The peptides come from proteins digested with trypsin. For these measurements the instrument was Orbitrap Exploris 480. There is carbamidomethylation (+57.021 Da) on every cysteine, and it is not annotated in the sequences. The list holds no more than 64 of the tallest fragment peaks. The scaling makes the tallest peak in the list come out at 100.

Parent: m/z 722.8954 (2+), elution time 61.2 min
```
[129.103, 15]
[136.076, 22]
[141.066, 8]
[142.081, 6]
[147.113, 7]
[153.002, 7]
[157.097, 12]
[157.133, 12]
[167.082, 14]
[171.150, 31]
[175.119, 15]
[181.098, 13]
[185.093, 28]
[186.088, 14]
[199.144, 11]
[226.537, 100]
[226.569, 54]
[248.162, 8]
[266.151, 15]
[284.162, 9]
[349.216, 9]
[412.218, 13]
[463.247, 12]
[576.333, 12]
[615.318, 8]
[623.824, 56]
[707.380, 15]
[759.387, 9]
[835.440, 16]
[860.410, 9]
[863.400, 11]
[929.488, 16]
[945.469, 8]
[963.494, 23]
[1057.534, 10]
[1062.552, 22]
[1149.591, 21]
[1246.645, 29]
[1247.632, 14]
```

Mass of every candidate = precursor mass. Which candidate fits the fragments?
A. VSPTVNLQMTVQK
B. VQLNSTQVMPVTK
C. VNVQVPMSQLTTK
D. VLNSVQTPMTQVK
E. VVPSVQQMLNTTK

Option E: VVPSVQQMLNTTK. How many b and y ions match? 2 for A, 2 for B, 2 for C, 1 for D and 12 for E.

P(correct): 99%
Assignments:
mz,ion
129.10,y1-H2O
147.11,y1
171.15,a2
199.14,b2
248.16,y2
266.15,internal VPS-H2O
284.16,internal VPS
412.22,internal PSVQ
463.25,y4
576.33,y5
615.32,y11-NH3^2
623.82,y11^2
707.38,y6
835.44,y7
945.47,y8-H2O
963.49,y8
1062.55,y9
1149.59,y10
1246.65,y11